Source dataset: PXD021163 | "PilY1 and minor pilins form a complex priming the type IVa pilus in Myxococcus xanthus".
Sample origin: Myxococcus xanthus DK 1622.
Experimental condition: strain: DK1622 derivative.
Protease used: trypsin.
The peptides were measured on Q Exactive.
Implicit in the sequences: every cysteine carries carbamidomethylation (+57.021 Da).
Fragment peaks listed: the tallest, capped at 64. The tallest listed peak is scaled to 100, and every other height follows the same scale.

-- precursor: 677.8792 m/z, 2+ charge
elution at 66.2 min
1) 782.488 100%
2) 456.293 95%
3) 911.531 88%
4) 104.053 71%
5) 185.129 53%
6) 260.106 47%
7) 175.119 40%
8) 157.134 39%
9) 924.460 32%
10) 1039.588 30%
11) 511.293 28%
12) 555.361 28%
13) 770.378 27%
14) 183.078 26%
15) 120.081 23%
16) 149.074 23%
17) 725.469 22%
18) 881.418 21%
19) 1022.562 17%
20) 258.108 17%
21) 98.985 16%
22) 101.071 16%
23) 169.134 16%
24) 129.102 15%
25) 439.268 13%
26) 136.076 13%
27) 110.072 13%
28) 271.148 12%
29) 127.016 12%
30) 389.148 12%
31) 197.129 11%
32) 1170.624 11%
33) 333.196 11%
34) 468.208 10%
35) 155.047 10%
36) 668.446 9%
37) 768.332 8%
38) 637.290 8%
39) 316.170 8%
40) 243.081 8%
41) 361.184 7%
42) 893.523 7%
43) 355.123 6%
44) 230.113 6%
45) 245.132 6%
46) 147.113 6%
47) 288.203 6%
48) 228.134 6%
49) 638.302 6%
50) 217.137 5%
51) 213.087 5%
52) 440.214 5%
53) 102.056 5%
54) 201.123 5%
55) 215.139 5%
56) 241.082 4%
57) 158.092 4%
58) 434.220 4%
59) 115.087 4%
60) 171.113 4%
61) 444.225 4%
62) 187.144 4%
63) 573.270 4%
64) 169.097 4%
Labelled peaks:
| m/z | ion |
|---|---|
| 101.071 | Q immonium |
| 102.056 | E immonium |
| 104.053 | M immonium |
| 157.134 | a2 |
| 158.092 | y1-NH3 |
| 169.097 | PA internal |
| 169.134 | VP-CO internal |
| 171.113 | GL internal |
| 175.119 | y1 |
| 185.129 | b2 |
| 197.129 | VP internal |
| 217.137 | LM-CO internal |
| 228.134 | GGL internal |
| 230.113 | QE-CO internal |
| 245.132 | LM internal |
| 258.108 | QE internal |
| 260.106 | MQ internal |
| 288.203 | y2 |
| 316.170 | b3 |
| 389.148 | MQE internal |
| 439.268 | y4-NH3 |
| 444.225 | b4 |
| 456.293 | y4 |
| 511.293 | y10-H2O++ |
| 555.361 | y5 |
| 573.270 | b5 |
| 668.446 | y6 |
| 725.469 | y7 |
| 782.488 | y8 |
| 893.523 | y9-H2O |
| 911.531 | y9 |
| 1022.562 | y10-NH3 |
| 1039.588 | y10 |
| 1170.624 | y11 |
Top candidate: ALMQEGGLVPAIR 99%
Monoisotopic mass: 1353.7439 Da; Mass error: -0.0 ppm; Matched intensity: 70%; Cleavages seen: 10 of 12; Protein match: Aconitate hydratase A (MXAN_1282, Q1DCT4); Taxon: Myxococcus xanthus; Order not shown by the fragments: A1-L2, P10-A11